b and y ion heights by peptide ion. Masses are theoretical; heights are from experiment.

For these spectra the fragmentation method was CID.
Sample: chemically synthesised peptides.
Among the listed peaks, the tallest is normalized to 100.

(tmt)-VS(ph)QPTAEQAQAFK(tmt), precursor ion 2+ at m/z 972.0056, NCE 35
329.239 : 13 [b1]
376.276 : 19 [y1]
496.237 : 5 [b2]
523.344 : 18 [y2]
525.793 : 5 [y7 2+]
594.381 : 18 [y3]
624.296 : 9 [b3]
660.361 : 1 [y10 2+]
721.348 : 1 [b4]
722.440 : 14 [y4]
724.391 : 5 [y11 2+]
793.477 : 17 [y5]
822.396 : 1 [b5]
893.433 : 10 [b6]
921.536 : 19 [y6]
1022.476 : 12 [b7]
1050.578 : 15 [y7]
1121.615 : 10 [y8]
1150.534 : 6 [b8]
1221.571 : 5 [b9]
1222.663 : 6 [y9]
1319.716 : 100 [y10]
1349.630 : 7 [b10]
1420.667 : 7 [b11]
1447.774 : 25 [y11]
1567.735 : 9 [b12]
1614.773 : 4 [y12]

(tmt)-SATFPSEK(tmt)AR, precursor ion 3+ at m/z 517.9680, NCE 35
175.119 : 16 [y1]
246.156 : 4 [y2]
302.211 : 41 [y3 2+]
317.202 : 10 [b1]
388.239 : 12 [b2]
458.774 : 27 [y6 2+]
489.287 : 47 [b3]
532.309 : 16 [y7 2+]
582.832 : 20 [y8 2+]
603.414 : 6 [y3]
618.351 : 45 [y9 2+]
636.355 : 67 [b4]
653.874 : 35 [b8 2+]
689.393 : 100 [b9 2+]
732.457 : 2 [y4]
819.489 : 6 [y5]
820.440 : 6 [b6]
916.541 : 24 [y6]
949.483 : 12 [b7]
1063.610 : 2 [y7]

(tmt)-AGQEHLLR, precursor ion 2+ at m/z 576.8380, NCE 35
175.119 : 18 [y1]
269.677 : 1 [y4 2+]
288.203 : 8 [y2]
301.207 : 12 [b1]
358.229 : 6 [b2]
376.698 : 100 [b5 2+]
401.287 : 6 [y3]
426.738 : 1 [y7 2+]
433.240 : 78 [b6 2+]
486.287 : 18 [b3]
489.782 : 24 [b7 2+]
538.346 : 98 [y4]
615.330 : 85 [b4]
667.389 : 8 [y5]
752.389 : 33 [b5]
795.447 : 5 [y6]
852.469 : 31 [y7]
865.473 : 36 [b6]
978.557 : 50 [b7]

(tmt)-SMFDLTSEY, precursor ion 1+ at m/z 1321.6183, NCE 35
448.243 : 6 [b2]
595.311 : 10 [b3]
612.288 : 2 [y5]
710.338 : 100 [b4]
823.422 : 36 [b5]
924.470 : 39 [b6]
1011.502 : 19 [b7]
1140.544 : 65 [b8]